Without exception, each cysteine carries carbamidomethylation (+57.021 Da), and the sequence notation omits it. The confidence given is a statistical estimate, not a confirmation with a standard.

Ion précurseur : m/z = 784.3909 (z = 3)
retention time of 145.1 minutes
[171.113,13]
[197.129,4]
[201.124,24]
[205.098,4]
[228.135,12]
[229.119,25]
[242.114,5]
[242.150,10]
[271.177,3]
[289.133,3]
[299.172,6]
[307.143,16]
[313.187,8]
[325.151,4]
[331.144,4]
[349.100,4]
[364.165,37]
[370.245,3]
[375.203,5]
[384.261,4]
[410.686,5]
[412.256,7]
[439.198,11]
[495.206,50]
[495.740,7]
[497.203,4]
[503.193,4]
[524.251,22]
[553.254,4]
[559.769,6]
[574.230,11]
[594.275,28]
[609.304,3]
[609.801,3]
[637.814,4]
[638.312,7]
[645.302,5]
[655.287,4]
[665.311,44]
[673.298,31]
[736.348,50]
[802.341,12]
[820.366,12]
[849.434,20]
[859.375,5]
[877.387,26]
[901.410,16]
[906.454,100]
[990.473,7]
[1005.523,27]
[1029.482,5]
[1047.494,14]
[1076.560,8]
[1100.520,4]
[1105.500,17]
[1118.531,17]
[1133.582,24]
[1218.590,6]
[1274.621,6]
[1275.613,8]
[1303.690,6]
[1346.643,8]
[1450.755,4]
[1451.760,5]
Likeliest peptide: VEPGSTCAVFGLGAVGLAAVMGCK
Match probability: 0.99
Alternative assignments: none
Mods: only the fixed ones | Matched intensity: 72% | Bonds covered: 16 of 23 | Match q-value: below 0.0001 | Observed mass: 2350.151 Da | Order not fixed by the main ion series: V1-E2, P3-A8, C23-K24
Labelled peaks:
906.454 y9
736.348 y7
495.206 y4
665.311 y6
364.165 y3
594.275 y5
1005.523 y10
229.119 b2
1133.582 y12
201.124 a2
849.434 y8
1105.500 b11
307.143 y2
901.410 b9
171.113 internal-AV
228.135 internal-GLG
802.341 b8
574.230 internal-PGSTCA
242.150 internal-LGA
1076.560 y11
1346.643 b14
313.187 internal-GLAA
1275.613 b13
1303.690 y14
299.172 internal-GLGA
1218.590 b12
375.203 internal-AVFG
242.114 internal-PGS
1451.760 y15 13C
349.100 internal-MGC
205.098 internal-FG
331.144 internal-CAV
1450.755 y15
503.193 internal-PGSTC
289.133 y2-18

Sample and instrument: The sample was sourced from Dicentrarchus labrax. Recorded for this sample: material: liver; time: 85 days of feeding. The peptides result from digestion with trypsin. Tandem mass spectra were obtained on Q Exactive.